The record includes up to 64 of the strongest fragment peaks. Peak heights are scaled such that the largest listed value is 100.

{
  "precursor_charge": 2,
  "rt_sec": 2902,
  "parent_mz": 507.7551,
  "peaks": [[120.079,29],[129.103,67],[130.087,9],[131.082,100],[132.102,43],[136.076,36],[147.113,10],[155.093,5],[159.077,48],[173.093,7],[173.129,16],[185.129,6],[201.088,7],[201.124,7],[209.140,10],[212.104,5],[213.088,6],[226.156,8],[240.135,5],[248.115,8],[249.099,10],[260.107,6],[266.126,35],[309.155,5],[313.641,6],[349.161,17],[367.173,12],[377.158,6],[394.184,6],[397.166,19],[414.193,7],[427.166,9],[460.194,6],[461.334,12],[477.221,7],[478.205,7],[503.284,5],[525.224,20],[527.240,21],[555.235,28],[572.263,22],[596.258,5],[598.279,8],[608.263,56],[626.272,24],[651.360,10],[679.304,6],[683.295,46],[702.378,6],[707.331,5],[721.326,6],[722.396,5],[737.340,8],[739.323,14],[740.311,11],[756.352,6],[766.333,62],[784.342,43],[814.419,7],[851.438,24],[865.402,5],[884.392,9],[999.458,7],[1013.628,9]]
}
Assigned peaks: 132.102 y1, 159.077 b2, 555.235 b5, 683.295 b6, 784.342 b7, 766.333 b7-H2O, 865.402 b8-H2O, 131.082 a2, 527.240 a5, 756.352 a7, 349.161 internal-HQT-H2O, 367.173 internal-HQT, 394.184 internal-QHQ, 397.166 internal-MQH, 525.224 internal-MQHQ
Candidate: SAMQHQTVL, almost certain, 98%
PTMs: none
Theoretical neutral mass: 1013.4964 Da
Precursor error: -0.8 ppm
Explained intensity: 44%
Cleavages seen: 5 of 8
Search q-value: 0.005
Measured neutral mass: 1013.496 Da
Stretches of unproven order: S1-A2, M3-H5

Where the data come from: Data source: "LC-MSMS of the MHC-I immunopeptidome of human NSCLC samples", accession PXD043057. Taxonomy: Homo sapiens. Proteolytic digestion was not part of the sample preparation. Instrument | orbitrap.